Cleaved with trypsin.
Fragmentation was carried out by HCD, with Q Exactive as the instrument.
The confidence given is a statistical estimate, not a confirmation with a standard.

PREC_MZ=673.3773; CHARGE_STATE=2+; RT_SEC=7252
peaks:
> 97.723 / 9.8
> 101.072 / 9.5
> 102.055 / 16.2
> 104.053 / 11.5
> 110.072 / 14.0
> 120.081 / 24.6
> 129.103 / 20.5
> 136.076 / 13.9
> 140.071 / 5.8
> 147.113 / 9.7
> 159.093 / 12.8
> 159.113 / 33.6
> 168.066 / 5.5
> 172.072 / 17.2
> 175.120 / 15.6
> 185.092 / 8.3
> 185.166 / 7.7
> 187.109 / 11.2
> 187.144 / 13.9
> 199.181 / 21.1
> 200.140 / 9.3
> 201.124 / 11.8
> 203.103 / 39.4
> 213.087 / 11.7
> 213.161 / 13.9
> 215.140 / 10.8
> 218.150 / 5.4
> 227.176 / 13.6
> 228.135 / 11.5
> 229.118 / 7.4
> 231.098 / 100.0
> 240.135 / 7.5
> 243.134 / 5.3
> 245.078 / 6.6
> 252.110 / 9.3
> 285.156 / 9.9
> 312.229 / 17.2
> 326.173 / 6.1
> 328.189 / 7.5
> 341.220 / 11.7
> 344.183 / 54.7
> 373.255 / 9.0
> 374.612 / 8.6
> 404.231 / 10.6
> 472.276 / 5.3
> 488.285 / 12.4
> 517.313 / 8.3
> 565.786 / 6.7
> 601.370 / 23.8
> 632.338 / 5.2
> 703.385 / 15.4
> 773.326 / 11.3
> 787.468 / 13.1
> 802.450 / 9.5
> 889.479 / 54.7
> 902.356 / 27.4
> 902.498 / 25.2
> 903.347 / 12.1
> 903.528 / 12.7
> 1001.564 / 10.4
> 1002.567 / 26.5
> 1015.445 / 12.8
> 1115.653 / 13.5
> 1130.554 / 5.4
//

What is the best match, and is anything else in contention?
TELISVADLWAK
Confidence: near certain, 99%

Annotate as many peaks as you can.
147.113 is y_1+ +K, 218.150 is y_2+ +A, 404.231 is y_3+ +W, 517.313 is y_4+ +L, 632.338 is y_5+ +D, 703.385 is y_6+ +A, 802.450 is y_7+ +V, 889.479 is y_8+ +S, 1002.567 is y_9+ +I, 1115.653 is y_10+ +L, 231.098 is b_2+ +TE, 344.183 is b_3+ +L, 129.103 is y_1-H2O+, 200.140 is y_2-H2O+, 201.124 is y_2-NH3+, 213.087 is b_2-H2O+, 326.173 is b_3-H2O+, 203.103 is a_2+, 102.055 is E immonium, 159.093 is W immonium

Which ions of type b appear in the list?
b2 and b3.

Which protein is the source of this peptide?
Uncharacterized protein (NEMVEDRAFT_v1g207263, A7S5U6), residues 1220 to 1231 (other genes whose proteins hold it: 1).

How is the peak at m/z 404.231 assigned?
The peak at m/z 404.231 comes from y_3+, that is, the last 3 residues (WAK), charge 1+.

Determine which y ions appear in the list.
y1, y2, y3, y4, y5, y6, y7, y8, y9 and y10.